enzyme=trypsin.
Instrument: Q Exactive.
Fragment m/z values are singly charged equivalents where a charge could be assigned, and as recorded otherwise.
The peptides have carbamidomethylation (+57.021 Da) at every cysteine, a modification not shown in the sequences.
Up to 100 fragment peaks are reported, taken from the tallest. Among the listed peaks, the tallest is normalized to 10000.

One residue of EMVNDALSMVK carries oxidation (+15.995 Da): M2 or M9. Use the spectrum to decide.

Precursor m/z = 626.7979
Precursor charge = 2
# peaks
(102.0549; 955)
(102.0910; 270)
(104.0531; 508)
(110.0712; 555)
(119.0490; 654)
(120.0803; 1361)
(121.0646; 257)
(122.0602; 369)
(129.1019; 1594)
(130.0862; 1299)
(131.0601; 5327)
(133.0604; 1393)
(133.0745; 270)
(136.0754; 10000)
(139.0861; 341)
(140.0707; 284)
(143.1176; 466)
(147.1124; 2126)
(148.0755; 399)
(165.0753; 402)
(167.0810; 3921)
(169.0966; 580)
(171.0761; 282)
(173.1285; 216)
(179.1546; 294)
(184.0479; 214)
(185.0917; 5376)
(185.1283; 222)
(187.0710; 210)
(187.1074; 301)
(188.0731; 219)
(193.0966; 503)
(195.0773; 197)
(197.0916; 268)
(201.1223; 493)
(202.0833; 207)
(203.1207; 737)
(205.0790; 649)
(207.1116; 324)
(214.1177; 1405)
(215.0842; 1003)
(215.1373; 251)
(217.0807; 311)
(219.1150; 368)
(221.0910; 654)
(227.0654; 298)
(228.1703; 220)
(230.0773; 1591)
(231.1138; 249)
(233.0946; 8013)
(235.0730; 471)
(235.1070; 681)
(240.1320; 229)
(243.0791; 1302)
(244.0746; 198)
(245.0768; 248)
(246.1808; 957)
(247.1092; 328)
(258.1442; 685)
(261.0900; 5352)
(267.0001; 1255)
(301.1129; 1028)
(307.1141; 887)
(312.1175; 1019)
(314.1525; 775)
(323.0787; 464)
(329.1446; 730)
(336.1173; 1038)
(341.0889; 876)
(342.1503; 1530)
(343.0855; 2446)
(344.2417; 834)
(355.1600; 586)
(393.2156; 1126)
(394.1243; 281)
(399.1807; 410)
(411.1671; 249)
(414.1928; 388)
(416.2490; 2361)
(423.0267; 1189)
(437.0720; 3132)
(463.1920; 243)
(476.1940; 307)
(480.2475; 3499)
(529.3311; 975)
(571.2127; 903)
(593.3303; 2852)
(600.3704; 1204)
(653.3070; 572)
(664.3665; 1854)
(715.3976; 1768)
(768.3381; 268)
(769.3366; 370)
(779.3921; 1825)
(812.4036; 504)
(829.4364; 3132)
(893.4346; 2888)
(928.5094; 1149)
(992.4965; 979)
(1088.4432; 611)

It sits on M9: EMVNDALSM(ox)VK. The site that agrees with b2 at 261.0900, y5 at 593.3303 and y8 at 893.4346 is M9 and not M2.

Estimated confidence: confident, 99%
Ions assigned:
  102.05 a1
  104.05 Imm-M
  129.10 y1-H2O
  130.09 y1-NH3
  147.11 y1
  228.17 y2-H2O
  233.09 a2
  243.08 b2-H2O
  246.18 y2
  261.09 b2
  301.11 int. NDA
  329.14 int. VND
  342.15 b3-H2O
  393.22 y3
  416.25 y4-CH4SO
  480.25 y4
  529.33 y5-CH4SO
  571.21 b5-H2O
  593.33 y5
  600.37 y6-CH4SO
  664.37 y6
  715.40 y7-CH4SO
  779.39 y7
  829.44 y8-CH4SO
  893.43 y8
  928.51 y9-CH4SO
  992.50 y9